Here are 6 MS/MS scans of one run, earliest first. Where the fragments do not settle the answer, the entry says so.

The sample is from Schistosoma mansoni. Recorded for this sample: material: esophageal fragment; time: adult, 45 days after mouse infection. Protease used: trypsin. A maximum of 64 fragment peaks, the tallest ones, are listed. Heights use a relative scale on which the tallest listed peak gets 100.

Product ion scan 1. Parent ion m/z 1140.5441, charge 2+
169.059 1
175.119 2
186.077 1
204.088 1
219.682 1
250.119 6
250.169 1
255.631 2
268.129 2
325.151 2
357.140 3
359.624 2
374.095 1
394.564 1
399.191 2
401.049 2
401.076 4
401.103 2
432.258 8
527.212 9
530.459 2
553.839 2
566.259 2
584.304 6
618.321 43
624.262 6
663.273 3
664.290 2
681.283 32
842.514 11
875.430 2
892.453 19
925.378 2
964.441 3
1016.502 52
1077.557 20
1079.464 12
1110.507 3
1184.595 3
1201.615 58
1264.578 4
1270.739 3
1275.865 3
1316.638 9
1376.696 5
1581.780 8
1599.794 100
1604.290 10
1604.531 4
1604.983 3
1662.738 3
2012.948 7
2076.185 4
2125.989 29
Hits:
- GPP[+15.9949]GPSGDP[+15.9949]GIDGKP[+15.9949]GLDGESGLR [40%]
Matched peaks:
* 1599.794 = y16
* 1201.615 = y12
* 1016.502 = y10
* 618.321 = y6
* 681.283 = b8
* 2125.989 = y22
* 1079.464 = b12
* 1316.638 = y13
* 527.212 = internal-P[+15.9949]GPSGD
* 1581.780 = y16-H2O
* 432.258 = y4
* 2012.948 = y21
* 584.304 = internal-P[+15.9949]GIDGK
* 250.119 = b3-H2O
* 1264.578 = b14
* 663.273 = b8-H2O
* 357.140 = internal-PSGD
* 964.441 = b11
* 1184.595 = y12-NH3
* 175.119 = y1
* 399.191 = internal-DP[+15.9949]GI
* 325.151 = b4
* 268.129 = b3
* 566.259 = b7

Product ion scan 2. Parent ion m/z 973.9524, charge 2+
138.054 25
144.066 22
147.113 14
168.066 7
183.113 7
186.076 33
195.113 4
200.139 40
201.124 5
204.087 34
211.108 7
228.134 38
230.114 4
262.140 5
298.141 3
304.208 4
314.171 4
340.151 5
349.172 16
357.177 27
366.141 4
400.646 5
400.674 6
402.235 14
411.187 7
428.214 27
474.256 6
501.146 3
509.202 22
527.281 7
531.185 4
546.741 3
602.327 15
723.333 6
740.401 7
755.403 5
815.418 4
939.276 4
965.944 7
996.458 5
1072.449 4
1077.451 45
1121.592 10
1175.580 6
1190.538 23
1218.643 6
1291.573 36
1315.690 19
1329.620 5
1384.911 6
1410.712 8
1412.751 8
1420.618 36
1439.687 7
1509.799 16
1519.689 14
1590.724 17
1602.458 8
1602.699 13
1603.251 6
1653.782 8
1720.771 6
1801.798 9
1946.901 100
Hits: not identified

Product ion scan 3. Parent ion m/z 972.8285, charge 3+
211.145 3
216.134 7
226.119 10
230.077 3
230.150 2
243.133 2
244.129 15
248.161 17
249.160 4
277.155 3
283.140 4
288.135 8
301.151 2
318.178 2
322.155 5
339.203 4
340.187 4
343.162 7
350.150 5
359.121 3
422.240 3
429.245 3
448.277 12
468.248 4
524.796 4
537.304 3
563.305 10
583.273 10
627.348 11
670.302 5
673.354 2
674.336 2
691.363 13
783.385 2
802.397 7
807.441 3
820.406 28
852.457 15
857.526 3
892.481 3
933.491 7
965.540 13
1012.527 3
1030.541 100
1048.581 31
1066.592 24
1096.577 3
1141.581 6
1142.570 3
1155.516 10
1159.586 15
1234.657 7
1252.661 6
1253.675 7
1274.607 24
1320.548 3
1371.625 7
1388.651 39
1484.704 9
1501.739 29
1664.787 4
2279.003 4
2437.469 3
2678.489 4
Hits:
- [+57.0215]-VSGKPTPQLTWYLNDEPIEQDSITK [70%]
Matched peaks:
* 1030.541 = y9
* 1388.651 = y12
* 1048.581 = b10-H2O
* 1501.739 = y13
* 820.406 = y7
* 1066.592 = b10
* 1274.607 = y11
* 248.161 = y2
* 244.129 = b2
* 1159.586 = y10
* 852.457 = b8
* 965.540 = b9
* 691.363 = y6
* 448.277 = y4
* 627.348 = b6
* 226.119 = b2-H2O
* 583.273 = internal-PIEQD
* 563.305 = y5
* 1484.704 = y13-NH3
* 288.135 = internal-TW
* 1371.625 = y12-NH3
* 802.397 = y7-H2O
* 933.491 = y8
* 1253.675 = b11 M+1
* 343.162 = internal-LND
* 1234.657 = b11-H2O
* 216.134 = a2
* 1252.661 = b11
* 1141.581 = y10-H2O
* 350.150 = internal-WY
* 670.302 = internal-PIEQDS
* 322.155 = internal-WY-CO
* 339.203 = internal-PQL
* 1664.787 = y14
* 249.160 = internal-YL-CO
* 468.248 = internal-PIEQ
* 283.140 = b3-H2O
* 524.796 = b10-H2O++
* 340.187 = internal-EPI
* 429.245 = b4
* 1142.570 = y10-NH3
* 211.145 = internal-PI
* 1012.527 = y9-H2O
* 359.121 = internal-NDE
* 230.077 = internal-ND
* 537.304 = internal-PTPQL
* 277.155 = internal-YL
* 673.354 = y6-H2O
* 243.133 = internal-IE
* 674.336 = y6-NH3
* 230.150 = y2-H2O
* 301.151 = b3

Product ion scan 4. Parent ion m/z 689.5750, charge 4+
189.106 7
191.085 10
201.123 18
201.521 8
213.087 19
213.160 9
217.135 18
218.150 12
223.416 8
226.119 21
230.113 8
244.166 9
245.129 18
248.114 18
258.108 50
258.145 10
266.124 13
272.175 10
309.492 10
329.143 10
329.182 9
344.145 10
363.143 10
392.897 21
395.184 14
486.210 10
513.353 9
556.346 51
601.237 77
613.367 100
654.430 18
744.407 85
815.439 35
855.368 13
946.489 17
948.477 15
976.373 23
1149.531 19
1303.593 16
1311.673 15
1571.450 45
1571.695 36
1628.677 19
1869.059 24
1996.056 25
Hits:
- GAHGYDPDYKEMSPFLMAMGPQIAK as its M+1 isotope [90%]
PTMs: none
Matched peaks:
* 613.367 = y6
* 744.407 = y7
* 601.237 = b6
* 556.346 = y5
* 815.439 = y8
* 976.373 = b9
* 226.119 = internal-PQ
* 213.087 = internal-DP
* 248.114 = b3-H2O
* 217.135 = internal-PF-CO
* 245.129 = internal-PF
* 201.123 = y2-NH3
* 946.489 = y9
* 266.124 = b3
* 218.150 = y2
* 258.145 = internal-KE
* 486.210 = b5

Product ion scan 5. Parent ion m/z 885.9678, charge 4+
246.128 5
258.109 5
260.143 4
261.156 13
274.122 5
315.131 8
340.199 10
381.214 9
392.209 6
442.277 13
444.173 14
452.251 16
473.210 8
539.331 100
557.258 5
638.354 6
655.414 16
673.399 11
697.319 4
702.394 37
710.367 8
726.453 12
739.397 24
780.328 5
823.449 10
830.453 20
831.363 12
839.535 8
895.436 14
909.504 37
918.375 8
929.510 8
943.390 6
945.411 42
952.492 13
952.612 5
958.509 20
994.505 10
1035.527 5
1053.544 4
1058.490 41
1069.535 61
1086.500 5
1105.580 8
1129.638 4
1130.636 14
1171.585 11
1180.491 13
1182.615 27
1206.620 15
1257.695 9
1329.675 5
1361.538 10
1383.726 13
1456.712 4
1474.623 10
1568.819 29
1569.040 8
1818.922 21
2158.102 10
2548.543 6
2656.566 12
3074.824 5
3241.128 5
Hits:
- C[+57.0215]IKN[+0.9840]GDAANILLVPNKPLC[+57.0215]LETFQQYPPLGR [80%]
Matched peaks:
* 539.331 = y5
* 945.411 = b9
* 1058.490 = b10
* 702.394 = y6
* 1818.922 = y15
* 958.509 = y8
* 830.453 = y7
* 1206.620 = y10
* 1383.726 = b13
* 442.277 = y4
* 831.363 = b8
* 1171.585 = b11
* 340.199 = internal-PNK
* 2158.102 = y18
* 1105.580 = y9
* 473.210 = b9++
* 315.131 = internal-GDAA
* 710.367 = internal-PNKPLC[+57.0215]
* 274.122 = b2
* 258.109 = internal-DAA
* 246.128 = a2

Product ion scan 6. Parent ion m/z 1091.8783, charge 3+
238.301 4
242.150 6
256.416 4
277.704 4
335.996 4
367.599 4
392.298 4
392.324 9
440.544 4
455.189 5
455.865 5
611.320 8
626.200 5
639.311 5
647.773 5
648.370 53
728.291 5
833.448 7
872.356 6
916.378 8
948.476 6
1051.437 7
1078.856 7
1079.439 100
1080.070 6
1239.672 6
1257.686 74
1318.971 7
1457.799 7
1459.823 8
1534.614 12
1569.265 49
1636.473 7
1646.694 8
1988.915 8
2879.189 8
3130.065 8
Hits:
- C[+57.0215]RN[-17.0265]WQSTYPGENGLAVSLPIVDNAPGLFSK [25%]
- C[+57.0215]RNWQ[-17.0265]STYPGENGLAVSLPIVDNAPGLFSK [10%]
Matched peaks for the leading candidate:
* 1079.439 = b8
* 1257.686 = y12
* 648.370 = y6
* 916.378 = b7
* 1646.694 = b14
* 1457.799 = y14
* 1051.437 = a8
* 833.448 = y8
* 242.150 = internal-GLA
* 1239.672 = y12-H2O
* 948.476 = y9
* 455.189 = internal-PGENG
* 728.291 = b5